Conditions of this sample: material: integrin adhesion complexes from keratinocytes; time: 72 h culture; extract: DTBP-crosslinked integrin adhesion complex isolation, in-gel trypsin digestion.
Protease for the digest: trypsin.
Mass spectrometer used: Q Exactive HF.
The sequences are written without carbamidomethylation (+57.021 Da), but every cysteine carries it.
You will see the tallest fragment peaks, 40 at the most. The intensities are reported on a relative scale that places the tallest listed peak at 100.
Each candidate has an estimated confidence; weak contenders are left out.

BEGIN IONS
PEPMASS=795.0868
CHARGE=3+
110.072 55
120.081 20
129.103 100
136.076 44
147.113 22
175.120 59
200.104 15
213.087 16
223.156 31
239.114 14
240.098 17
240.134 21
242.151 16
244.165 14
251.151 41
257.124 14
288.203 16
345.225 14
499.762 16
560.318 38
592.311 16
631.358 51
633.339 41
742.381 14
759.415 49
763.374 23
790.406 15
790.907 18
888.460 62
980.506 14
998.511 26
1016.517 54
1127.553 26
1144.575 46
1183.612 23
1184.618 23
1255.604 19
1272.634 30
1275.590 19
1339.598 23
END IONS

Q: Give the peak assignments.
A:
  175.120 y1 +R
  288.203 y2 +L
  345.225 y3 +G
  560.318 y5 +SQ
  631.358 y6 +A
  759.415 y7 +Q
  888.460 y8 +E
  1016.517 y9 +Q
  1144.575 y10 +Q
  1272.634 y11 +Q
  499.762 b9++
  742.381 y7-NH3
  1127.553 y10-NH3
  1255.604 y11-NH3
  240.134 b2-H2O
  200.104 int(QA)
  242.151 int(QL)
  257.124 int(QQ)

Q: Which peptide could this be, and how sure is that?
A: EKQAQLAQTLQQQEQASQGLR, very high

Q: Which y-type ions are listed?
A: y1, y2, y3, y5, y6, y7, y8, y9, y10 and y11.